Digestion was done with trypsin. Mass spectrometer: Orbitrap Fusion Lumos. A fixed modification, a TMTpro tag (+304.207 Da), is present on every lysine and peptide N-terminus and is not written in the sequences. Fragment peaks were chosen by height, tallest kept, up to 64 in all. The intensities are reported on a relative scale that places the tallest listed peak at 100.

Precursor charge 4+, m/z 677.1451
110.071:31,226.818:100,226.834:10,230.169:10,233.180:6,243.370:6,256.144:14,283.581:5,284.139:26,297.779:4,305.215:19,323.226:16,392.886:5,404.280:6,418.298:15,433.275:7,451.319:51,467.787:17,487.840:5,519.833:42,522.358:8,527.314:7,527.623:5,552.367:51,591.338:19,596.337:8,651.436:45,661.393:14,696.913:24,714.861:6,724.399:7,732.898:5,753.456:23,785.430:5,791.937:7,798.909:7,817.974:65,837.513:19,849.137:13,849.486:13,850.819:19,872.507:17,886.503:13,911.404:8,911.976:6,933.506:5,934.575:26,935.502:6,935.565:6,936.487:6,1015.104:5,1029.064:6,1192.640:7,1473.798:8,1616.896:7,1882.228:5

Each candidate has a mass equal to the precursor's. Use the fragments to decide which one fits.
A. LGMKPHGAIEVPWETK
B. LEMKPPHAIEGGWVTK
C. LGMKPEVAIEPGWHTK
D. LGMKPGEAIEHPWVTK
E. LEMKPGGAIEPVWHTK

Final answer: D, LGMKPGEAIEHPWVTK.

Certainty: secure, 99%
Fragment assignments:
mz,ion
451.319,y1
552.367,y2
651.436,y3
837.513,y4
934.575,y5
467.787,y5(2+)
418.298,b1
519.833,b4(2+)
661.393,b7(2+)
696.913,b8(2+)
753.456,b9(2+)
817.974,b10(2+)
886.503,b11(2+)
591.338,b11(3+)
527.314,y6-H2O(2+)
256.144,internal PW-CO
284.139,internal PW
110.071,immonium H
305.215,whole tag